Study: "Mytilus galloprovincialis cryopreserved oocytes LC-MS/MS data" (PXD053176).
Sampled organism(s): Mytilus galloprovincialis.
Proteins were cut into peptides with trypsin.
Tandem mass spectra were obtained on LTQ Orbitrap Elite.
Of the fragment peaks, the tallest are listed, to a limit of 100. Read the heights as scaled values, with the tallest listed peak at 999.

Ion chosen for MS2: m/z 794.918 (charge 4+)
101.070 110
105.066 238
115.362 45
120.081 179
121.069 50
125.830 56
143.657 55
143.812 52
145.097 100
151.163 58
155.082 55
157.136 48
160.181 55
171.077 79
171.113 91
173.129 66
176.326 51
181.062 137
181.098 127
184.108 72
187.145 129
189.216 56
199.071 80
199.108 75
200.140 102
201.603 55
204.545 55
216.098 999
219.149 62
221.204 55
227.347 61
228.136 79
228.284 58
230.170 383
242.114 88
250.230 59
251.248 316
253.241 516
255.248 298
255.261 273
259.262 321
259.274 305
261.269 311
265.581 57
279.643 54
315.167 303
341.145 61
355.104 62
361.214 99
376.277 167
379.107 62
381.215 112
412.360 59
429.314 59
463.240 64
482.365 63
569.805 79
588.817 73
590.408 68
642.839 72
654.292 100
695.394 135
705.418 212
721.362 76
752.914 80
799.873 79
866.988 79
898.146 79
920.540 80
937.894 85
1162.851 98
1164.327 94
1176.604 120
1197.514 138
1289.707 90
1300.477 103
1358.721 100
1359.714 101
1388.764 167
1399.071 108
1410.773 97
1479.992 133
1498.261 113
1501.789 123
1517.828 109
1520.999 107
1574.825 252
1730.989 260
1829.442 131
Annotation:
101.070  imm Q
120.081  imm F
199.071  b2-NH3
216.098  b2
230.170  whole tag
315.167  b3
376.277  y1
588.817  y8^2+
705.418  y4
721.362  b7
1289.707  y9
1388.764  y10
1730.989  y13
Best candidate: SQVFSTAADNQPTVTIQVLEGERPMTK(tmt) [90%]
Mods: a TMT 6/10/11-plex tag on K27
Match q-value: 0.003
Order taken from the database: S1-Q2, F4-A7, A8-V14, T15-Q17, E20-R23, P24-T26